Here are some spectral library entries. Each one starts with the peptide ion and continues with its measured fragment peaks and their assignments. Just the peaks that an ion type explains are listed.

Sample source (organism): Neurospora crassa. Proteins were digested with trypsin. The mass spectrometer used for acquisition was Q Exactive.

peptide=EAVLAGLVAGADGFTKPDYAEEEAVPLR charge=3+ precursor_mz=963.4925
<pre>
1388.668 ... 100 (y12)
201.087 ... 75 (b2)
300.155 ... 54 (b3)
385.254 ... 49 (y3)
242.150 ... 23 (int(LAG))
1176.586 ... 21 (y10)
173.092 ... 19 (a2)
523.287 ... 19 (b6-18)
120.081 ... 19 (immonium F)
175.119 ... 18 (y1)
230.149 ... 18 (int(TK))
541.296 ... 17 (b6)
183.076 ... 16 (b2-18)
1068.517 ... 16 (y20^2)
368.228 ... 14 (y3-17)
282.145 ... 14 (b3-18)
555.367 ... 14 (y5)
1118.050 ... 13 (y21^2)
395.230 ... 12 (b4-18)
813.446 ... 12 (y7)
341.218 ... 12 (int(VLAG))
684.405 ... 11 (y6)
284.197 ... 11 (int(AVL))
185.128 ... 11 (int(LA))
355.234 ... 10 (int(AVLA))
1032.997 ... 10 (y19^2)
171.113 ... 10 (int(AV))
1013.518 ... 10 (y9)
185.165 ... 10 (int(VL-28))
654.380 ... 10 (b7)
1617.811 ... 10 (y14)
143.118 ... 10 (int(AV-28))
1238.622 ... 9 (y24^2)
911.453 ... 9 (y16^2)
466.267 ... 9 (b5-18)
1516.770 ... 9 (y13)
942.486 ... 8 (y8)
315.130 ... 8 (int(AGAD))
270.181 ... 8 (int(GLV))
136.076 ... 8 (immonium Y)
213.159 ... 7 (int(VL))
758.886 ... 7 (y13^2)
</pre>
Confidence: 99%

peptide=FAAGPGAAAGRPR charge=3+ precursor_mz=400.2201
<pre>
120.081 ... 100 (immonium F)
175.119 ... 26 (y1)
191.118 ... 25 (a2)
490.772 ... 18 (y11^2)
426.744 ... 18 (y9^2)
219.113 ... 14 (b2)
455.253 ... 13 (y10^2)
155.081 ... 10 (int(GP))
272.171 ... 9 (y2)
212.102 ... 9 (int(GPG))
738.394 ... 9 (y8-17)
526.289 ... 8 (y12^2)
255.145 ... 7 (y2-17)
610.337 ... 7 (y6-17)
539.301 ... 7 (y5-17)
115.087 ... 7 (int(AA-28))
283.140 ... 7 (int(AGPG))
127.087 ... 7 (int(GP-28))
755.422 ... 4 (y8)
378.217 ... 4 (y8^2)
627.366 ... 3 (y6)
226.118 ... 3 (int(AGP))
418.235 ... 3 (y9-17^2)
468.264 ... 3 (y4-17)
157.108 ... 2 (y1-18)
112.087 ... 2 (immonium R-17)
143.081 ... 2 (int(AA))
</pre>
Confidence: 99%

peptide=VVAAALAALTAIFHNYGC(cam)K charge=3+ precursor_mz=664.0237
<pre>
120.081 ... 100 (immonium F)
171.149 ... 98 (a2)
199.144 ... 48 (b2)
136.076 ... 37 (immonium Y)
129.102 ... 36 (y1-18)
214.118 ... 33 (int(AAA))
256.165 ... 32 (int(AAL))
143.118 ... 26 (int(VA-28))
327.203 ... 25 (int(AAAL))
110.072 ... 24 (immonium H)
157.133 ... 22 (int(AL-28))
185.128 ... 22 (int(AL))
270.181 ... 21 (b3)
143.081 ... 21 (int(AA))
641.272 ... 19 (y5)
778.326 ... 19 (y6)
171.113 ... 18 (int(VA))
147.113 ... 18 (y1)
242.150 ... 18 (int(VAA))
925.397 ... 18 (y7)
197.129 ... 17 (int(LT-18))
1210.566 ... 16 (y10)
130.087 ... 14 (y1-17)
313.186 ... 13 (int(VAAA))
1109.513 ... 12 (y9)
1038.467 ... 12 (y8)
115.087 ... 11 (int(AA-28))
527.226 ... 10 (y4)
187.144 ... 8 (int(LT-28))
215.139 ... 7 (int(LT))
1323.632 ... 7 (y11)
</pre>
Confidence: 99%

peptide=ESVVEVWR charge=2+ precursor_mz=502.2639
<pre>
589.308 ... 100 (y4)
175.119 ... 89 (y1)
688.378 ... 80 (y5)
460.266 ... 60 (y3)
361.198 ... 33 (y2)
199.071 ... 33 (b2-18)
159.092 ... 29 (immonium W)
344.171 ... 27 (y2-17)
102.055 ... 18 (a1)
787.443 ... 17 (y6)
158.092 ... 16 (y1-17)
298.140 ... 16 (b3-18)
189.087 ... 14 (a2)
571.297 ... 14 (y4-18)
217.081 ... 14 (b2)
112.087 ... 10 (immonium R-17)
328.187 ... 9 (int(VVE))
</pre>
Confidence: 99%